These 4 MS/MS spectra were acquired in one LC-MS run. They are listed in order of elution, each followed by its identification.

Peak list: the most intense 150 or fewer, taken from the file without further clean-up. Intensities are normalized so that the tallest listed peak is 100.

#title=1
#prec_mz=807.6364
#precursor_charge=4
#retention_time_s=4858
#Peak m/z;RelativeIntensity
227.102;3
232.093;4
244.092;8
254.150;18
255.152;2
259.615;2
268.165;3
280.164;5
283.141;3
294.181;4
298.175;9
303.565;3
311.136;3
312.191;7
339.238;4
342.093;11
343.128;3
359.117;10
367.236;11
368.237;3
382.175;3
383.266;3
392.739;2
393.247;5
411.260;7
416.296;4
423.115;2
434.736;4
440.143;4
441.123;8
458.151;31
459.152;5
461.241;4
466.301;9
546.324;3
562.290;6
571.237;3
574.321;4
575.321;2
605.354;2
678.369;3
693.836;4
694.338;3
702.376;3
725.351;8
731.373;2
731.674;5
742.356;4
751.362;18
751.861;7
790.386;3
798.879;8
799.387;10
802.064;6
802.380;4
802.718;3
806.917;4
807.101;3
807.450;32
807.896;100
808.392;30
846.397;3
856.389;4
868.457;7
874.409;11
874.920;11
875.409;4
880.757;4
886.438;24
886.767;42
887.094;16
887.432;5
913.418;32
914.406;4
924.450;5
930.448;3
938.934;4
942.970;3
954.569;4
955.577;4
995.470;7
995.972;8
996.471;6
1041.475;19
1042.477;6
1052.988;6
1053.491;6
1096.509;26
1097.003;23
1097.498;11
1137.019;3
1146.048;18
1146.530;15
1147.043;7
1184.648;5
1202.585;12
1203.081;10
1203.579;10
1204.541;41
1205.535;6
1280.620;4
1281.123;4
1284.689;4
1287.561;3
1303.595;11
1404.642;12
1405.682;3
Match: (+42.01)-GDQDLPGVLVSDLEGPHGIC(+71.04)EDHAEDLKR 99%
Calculated mass: 3226.5201 Da
Matched intensity: 34%
Source protein: Uncharacterized protein (LOC515578, G3N069)
Order not shown by the fragments: G1-Q3, G7-V8, G15-H17, G18-D22, H23-D26, L27-R29
Peaks accounted for:
PGV internal: 254.15
PGV internal isotope: 255.15
LPG internal: 268.17
b3+: 343.13
DQD internal: 359.12
LPGV internal: 367.24
LPGV internal isotope: 368.24
y3+: 416.30
y7++: 434.74
b4-H2O+: 440.14
b4-NH3+: 441.12
b4+: 458.15
b4+ isotope: 459.15
PGVLV internal: 466.30
b5+: 571.24
y21+++: 802.06
y7+: 868.46
y15++: 874.41
b17++: 886.44
y16++: 938.93
y17++: 995.47
y17++ isotope: 995.97
y17++ 2nd isotope: 996.47
y18++: 1052.99
y18++ isotope: 1053.49
y19++: 1096.51
y19++ isotope: 1097.00
y19++ 2nd isotope: 1097.50
y20-H2O++: 1137.02
y20++: 1146.05
y21++: 1202.59
y21++ isotope: 1203.08
y21++ 2nd isotope: 1203.58
y23++: 1280.62
y23++ isotope: 1281.12

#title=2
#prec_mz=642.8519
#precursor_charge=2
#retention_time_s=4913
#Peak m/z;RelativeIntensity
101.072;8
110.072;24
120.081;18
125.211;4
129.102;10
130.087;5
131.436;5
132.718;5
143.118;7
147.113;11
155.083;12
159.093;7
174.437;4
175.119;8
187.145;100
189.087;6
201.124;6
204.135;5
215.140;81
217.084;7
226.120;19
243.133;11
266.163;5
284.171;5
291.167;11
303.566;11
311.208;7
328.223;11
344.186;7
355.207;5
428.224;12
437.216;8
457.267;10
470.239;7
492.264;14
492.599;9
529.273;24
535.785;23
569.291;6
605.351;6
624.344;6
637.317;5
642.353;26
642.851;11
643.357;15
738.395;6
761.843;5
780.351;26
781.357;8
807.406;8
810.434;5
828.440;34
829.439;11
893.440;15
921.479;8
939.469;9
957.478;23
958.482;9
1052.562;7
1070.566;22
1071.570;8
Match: TLLEWLTHSGK 99%
Calculated mass: 1283.6874 Da
Matched intensity: 63%
Source protein: Acyl-coenzyme A thioesterase 13 (ACOT13, F6QGE6)
Order not shown by the fragments: T1-L2, W5-L6
Peaks accounted for:
imm. H: 110.07
y1-H2O+: 129.10
y1-NH3+: 130.09
y1+: 147.11
imm. W: 159.09
a2+: 187.15
y2+: 204.14
b2+: 215.14
LE internal: 243.13
y3+: 291.17
b3+: 328.22
y4+: 428.22
b4+: 457.27
y8-H2O++: 470.24
y5+: 529.27
y9++: 535.79
y6-H2O+: 624.34
p++: 642.85
p++ isotope: 643.36
y7-H2O+: 810.43
y7+: 828.44
y7+ isotope: 829.44
y8-H2O+: 939.47
y8+: 957.48
y8+ isotope: 958.48
y9-H2O+: 1052.56
y9+: 1070.57
y9+ isotope: 1071.57

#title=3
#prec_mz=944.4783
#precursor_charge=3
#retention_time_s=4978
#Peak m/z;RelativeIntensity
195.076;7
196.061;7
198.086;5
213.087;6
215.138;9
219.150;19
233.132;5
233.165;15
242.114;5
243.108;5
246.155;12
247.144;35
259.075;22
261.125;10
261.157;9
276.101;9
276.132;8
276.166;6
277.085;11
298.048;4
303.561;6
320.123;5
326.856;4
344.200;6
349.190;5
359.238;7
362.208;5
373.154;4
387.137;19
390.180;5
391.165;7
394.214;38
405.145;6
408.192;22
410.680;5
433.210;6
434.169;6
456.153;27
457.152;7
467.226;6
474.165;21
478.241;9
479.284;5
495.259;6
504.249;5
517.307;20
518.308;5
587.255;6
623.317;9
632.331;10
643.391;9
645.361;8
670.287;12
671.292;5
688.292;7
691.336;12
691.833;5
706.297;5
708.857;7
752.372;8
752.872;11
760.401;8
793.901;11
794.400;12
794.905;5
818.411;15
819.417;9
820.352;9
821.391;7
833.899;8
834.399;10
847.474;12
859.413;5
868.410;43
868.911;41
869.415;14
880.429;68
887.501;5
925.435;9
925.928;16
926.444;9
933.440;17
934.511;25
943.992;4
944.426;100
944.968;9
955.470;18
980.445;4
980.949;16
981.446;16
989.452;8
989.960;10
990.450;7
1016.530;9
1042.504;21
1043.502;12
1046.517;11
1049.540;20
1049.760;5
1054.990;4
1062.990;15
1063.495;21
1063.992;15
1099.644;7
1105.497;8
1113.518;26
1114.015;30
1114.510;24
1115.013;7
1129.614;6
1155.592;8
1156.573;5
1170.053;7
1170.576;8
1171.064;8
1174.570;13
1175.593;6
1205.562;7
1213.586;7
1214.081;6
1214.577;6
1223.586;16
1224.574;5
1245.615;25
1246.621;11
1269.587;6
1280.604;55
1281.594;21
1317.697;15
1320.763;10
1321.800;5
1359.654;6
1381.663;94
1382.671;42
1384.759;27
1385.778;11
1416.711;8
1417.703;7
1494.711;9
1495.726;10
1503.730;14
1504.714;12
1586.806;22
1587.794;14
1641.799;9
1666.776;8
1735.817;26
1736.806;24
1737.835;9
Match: RGDESQFLLQAPGSSELEELTAQVAR 90%
Calculated mass: 2830.4097 Da
Matched intensity: 18%
Order not shown by the fragments: R1-F7, P12-E16, E19-L20, T21-V24, A25-R26
Peaks accounted for:
y2+: 246.16
b7++: 410.68
b8++: 467.23
b11++: 623.32
y6+: 645.36
b13-H2O++: 691.34
b13-H2O++ isotope: 691.83
y15++: 793.90
y15++ isotope: 794.40
y15++ 2nd isotope: 794.91
b7+: 820.35
y8+: 887.50
b8+: 933.44
y9+: 1016.53
b9+: 1046.52
y10+: 1129.61
b10-H2O+: 1156.57
b10+: 1174.57
b11+: 1245.62
b11+ isotope: 1246.62
b13-H2O+: 1381.66
b13-H2O+ isotope: 1382.67
y15+: 1586.81

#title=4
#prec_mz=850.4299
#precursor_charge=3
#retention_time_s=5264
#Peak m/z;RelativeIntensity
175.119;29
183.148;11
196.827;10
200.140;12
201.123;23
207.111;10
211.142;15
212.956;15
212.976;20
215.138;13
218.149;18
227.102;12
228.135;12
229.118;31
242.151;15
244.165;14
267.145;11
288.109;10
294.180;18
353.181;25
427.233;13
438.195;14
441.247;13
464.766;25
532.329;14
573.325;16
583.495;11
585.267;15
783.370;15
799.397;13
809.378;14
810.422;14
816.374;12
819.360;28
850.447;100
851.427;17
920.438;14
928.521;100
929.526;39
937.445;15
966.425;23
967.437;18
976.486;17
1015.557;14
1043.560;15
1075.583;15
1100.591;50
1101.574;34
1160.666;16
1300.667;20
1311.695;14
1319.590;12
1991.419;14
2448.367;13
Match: QWVEEFFPSVSLGDPALDMLLR 90%
Calculated mass: 2548.2672 Da
Matched intensity: 34%
Source protein: Lipase maturation factor 2 (LMF2, A1L504)
Order not shown by the fragments: Q1-F6, P8-V10, S11-L12, P15-D18, M19-L21
Peaks accounted for:
y1+: 175.12
y8++: 464.77
y4+: 532.33
b6+: 819.36
y8+: 928.52
y8+ isotope: 929.53
b7+: 966.43
b7+ isotope: 967.44
y9+: 1043.56
y10+: 1100.59
y12+: 1300.67
b11-NH3+: 1319.59

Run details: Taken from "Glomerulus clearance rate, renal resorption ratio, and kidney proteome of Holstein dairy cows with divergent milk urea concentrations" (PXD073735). Taxonomy: Bos taurus. Experimental condition: strain: German Holstein; material: kidney cortex and medulla; medium: total mixed ration, 15% crude protein. The proteins had been digested by trypsin. Instrument = Q Exactive HF.